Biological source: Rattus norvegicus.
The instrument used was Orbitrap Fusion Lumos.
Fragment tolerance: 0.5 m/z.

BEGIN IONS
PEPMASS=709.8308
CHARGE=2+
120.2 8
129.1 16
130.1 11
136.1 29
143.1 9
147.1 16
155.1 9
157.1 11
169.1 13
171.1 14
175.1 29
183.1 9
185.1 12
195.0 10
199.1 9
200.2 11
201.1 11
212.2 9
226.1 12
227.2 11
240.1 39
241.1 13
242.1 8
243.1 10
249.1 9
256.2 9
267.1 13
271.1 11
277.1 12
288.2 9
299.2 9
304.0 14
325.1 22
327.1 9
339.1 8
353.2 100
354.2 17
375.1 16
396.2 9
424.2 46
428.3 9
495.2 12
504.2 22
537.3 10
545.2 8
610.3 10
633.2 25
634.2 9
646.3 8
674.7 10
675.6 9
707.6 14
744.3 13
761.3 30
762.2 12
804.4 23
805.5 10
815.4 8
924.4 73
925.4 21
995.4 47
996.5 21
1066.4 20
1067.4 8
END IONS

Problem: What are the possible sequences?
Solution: {"(-nh3)-QQLAAYQEEAER": "high"}

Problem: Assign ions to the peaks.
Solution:
imm(Y)	136.1
y1-H2O	157.1
y1	175.1
b2	240.1
y2	304.0
a3	325.1
b3	353.2
b3 13C	354.2
y3	375.1
a4	396.2
b4	424.2
b5	495.2
y4	504.2
y5	633.2
y5 13C	634.2
y6-NH3	744.3
y6	761.3
y6 13C	762.2
y7	924.4
y7 13C	925.4
y8	995.4
y8 13C	996.5
y9	1066.4
y9 13C	1067.4

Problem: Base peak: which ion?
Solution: The m/z 353.2 peak is b3, meaning the first 3 residues (QQL), charge 1+.

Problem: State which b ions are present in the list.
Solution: b2, b3, b4 and b5.

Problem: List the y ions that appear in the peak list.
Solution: y1, y2, y3, y4, y5, y6, y7, y8 and y9.